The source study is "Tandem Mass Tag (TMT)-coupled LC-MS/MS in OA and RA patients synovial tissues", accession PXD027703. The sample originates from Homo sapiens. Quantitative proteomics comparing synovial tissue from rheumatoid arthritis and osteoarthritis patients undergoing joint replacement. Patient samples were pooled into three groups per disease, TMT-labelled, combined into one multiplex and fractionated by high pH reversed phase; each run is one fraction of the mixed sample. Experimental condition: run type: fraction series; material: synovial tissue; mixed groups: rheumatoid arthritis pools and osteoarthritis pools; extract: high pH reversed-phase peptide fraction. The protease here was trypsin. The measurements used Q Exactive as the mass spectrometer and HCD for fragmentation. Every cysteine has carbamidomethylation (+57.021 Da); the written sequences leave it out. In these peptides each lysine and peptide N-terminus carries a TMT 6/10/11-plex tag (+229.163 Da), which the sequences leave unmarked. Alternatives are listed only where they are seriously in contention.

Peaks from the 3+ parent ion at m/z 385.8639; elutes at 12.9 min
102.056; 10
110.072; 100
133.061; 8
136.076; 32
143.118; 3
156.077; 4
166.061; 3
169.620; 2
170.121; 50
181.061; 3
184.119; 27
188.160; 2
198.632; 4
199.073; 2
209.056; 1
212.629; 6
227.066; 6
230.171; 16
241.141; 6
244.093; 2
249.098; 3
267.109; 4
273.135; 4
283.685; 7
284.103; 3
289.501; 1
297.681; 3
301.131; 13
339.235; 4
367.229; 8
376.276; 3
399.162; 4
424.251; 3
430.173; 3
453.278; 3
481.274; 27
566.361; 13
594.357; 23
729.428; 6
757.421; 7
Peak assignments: 133.061 [y1]; 399.162 [y3]; 367.229 [b1]; 184.119 [b1^2]; 424.251 [b2]; 212.629 [b2^2]; 481.274 [b3]; 241.141 [b3^2]; 594.357 [b4]; 297.681 [b4^2]; 757.421 [b5]; 244.093 [y2-18]; 339.235 [a1]; 453.278 [a3]; 566.361 [a4]; 729.428 [a5]; 249.098 [internal-HE-18]; 267.109 [internal-HE]; 273.135 [internal-YH-28]; 301.131 [internal-YH]; 430.173 [internal-YHE]; 102.056 [Imm-E]; 110.072 [Imm-H]; 136.076 [Imm-Y]; 230.171 [tag ion]
Shortlist: {"HGGLYHEN": "good"}
Modified residues: only the fixed ones
Intensity explained: 78%
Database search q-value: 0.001
From protein: Complement factor H (CFH, P08603)
Taxon: Homo sapiens
Order not shown by the fragments: H6-E7